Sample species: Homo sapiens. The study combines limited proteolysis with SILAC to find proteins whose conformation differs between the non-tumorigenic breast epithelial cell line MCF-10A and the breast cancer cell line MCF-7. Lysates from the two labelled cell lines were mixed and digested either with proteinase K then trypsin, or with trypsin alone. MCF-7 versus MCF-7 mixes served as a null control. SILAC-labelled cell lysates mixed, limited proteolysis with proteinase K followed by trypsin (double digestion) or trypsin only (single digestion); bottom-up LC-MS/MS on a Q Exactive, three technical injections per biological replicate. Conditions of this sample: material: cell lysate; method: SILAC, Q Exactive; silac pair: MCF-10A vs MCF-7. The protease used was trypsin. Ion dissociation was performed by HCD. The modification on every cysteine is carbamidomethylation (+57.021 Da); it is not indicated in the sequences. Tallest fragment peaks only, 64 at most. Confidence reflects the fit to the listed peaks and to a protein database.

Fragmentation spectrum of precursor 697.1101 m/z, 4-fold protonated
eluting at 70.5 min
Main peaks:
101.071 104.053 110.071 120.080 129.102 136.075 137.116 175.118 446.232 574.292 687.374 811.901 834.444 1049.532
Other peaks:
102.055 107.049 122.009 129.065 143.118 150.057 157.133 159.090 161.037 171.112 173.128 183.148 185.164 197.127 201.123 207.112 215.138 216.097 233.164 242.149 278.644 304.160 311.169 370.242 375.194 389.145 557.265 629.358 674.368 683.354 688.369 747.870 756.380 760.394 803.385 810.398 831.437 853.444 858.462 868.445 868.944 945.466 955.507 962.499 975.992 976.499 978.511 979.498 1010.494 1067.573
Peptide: KIQASTMAFKQMEQISQFLQAAER as its M+1 isotope
Assignment confidence: 90%
Modifications: none; Intensity explained: 67%; Backbone bonds with an ion: 17 of 23; Taxon: Homo sapiens
Explained peaks:
y1 175.118
y2 304.160
y3 375.194
y4 446.232
y5 574.292
y6 687.374
y7 834.444
y8 962.499
y9 1049.532
b3 370.242
b6 629.358
b7 760.394
b8 831.437
b9 978.511
b12++ 683.354
b13++ 747.870
b14++ 811.901
b15++ 868.445
b17++ 975.992
y5-NH3 557.265
y5-H2O++ 278.644
y8-NH3 945.466
b14-NH3++ 803.385
internal IS-CO 173.128
internal IS 201.123
internal SQ 216.097
internal IQ 242.149
internal QME 389.145
immonium Q 101.071
immonium E 102.055
immonium M 104.053
immonium F 120.080
b15++ 13C 868.944
b17++ 13C 976.499